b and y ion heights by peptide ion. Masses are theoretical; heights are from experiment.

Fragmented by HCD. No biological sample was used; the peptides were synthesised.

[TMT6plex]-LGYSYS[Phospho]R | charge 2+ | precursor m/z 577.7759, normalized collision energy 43
175.119 100 y1
343.254 55 b1
400.276 82 b2
563.339 87 b3
650.371 57 b4

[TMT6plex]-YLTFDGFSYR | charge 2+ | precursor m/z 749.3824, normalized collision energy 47
175.119 100 y1
338.182 12 y2
393.234 87 b1
425.214 9 y3
506.318 38 b2
572.283 4 y4
607.365 34 b3
629.304 81 y5
744.331 3 y6
754.434 5 b4
869.461 23 b5
891.400 2 y7
926.482 15 b6
992.447 3 y8
1073.551 1 b7
1105.531 1 y9

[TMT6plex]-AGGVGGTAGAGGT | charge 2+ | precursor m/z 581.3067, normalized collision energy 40
120.066 25 y1
177.087 15 y2
234.108 2 y3
301.207 21 b1
305.146 2 y4
358.229 13 b2
415.250 54 b3
514.319 100 b4
571.340 54 b5
628.362 90 b6
729.409 96 b7
800.446 37 b8
857.468 81 b9
928.505 17 b10
985.526 8 b11

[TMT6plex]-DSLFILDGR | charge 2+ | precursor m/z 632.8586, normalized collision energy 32
175.119 5 y1
232.140 100 y2
345.197 10 b1
347.167 2 y3
432.229 5 b2
460.251 2 y4
545.313 10 b3
573.336 2 y5
692.382 21 b4
720.404 4 y6
805.466 19 b5
833.488 3 y7
918.550 7 b6
920.520 9 y8
1033.577 52 b7
1090.598 2 b8

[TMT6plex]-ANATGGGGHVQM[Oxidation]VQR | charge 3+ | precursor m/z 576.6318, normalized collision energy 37
175.119 26 y1
301.207 8 b1
303.178 9 y2
402.246 9 y3
415.250 13 b2
457.237 10 y7++
476.744 98 b9++
486.287 21 b3
526.278 20 b10++
549.281 16 y4
571.280 5 y11++
587.335 16 b4
590.307 23 b11++
644.357 10 b5
663.825 6 b12++
677.340 28 y5
701.378 15 b6
758.399 27 b7
776.408 21 y6
777.388 11 b14++
815.421 100 b8
952.480 9 b9